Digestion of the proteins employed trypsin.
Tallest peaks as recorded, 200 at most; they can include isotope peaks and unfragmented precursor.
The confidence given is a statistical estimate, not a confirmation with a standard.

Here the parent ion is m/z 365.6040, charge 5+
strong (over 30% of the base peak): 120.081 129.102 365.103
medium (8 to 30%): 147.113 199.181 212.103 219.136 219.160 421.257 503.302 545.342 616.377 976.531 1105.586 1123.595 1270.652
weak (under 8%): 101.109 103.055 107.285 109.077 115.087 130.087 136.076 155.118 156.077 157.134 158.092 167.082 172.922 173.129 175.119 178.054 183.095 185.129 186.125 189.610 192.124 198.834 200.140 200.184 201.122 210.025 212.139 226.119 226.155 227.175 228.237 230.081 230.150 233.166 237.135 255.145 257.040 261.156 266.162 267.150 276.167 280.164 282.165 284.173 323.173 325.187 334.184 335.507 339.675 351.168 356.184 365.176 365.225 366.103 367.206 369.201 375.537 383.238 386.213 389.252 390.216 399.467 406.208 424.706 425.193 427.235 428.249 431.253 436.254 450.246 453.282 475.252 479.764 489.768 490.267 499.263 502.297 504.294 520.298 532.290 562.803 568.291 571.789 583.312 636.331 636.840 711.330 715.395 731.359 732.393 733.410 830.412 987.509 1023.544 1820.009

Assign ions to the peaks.
y1 147.113, y2 284.173, y3 383.238, y3++ 192.124, y4 520.298, y6 733.410, y6++ 367.206, y7++ 431.253, y8 976.531, y9 1123.595, y10 1270.652, y13+++ 532.290, b2 230.150, y1-H2O 129.102, y1-NH3 130.087, y2-H2O 266.162, y2-NH3 267.150, y8-H2O++ 479.764, y9-H2O 1105.586, b2-H2O 212.139, internal PNL 325.187, internal NVHV 450.246, internal KPNL 453.282, immonium K 101.109, immonium F 120.081

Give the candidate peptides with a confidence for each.
TKPNLFFDKNVHVHK [99%]

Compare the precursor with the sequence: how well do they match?
Theoretical m/z = 365.6041, thus error = -0.3 ppm.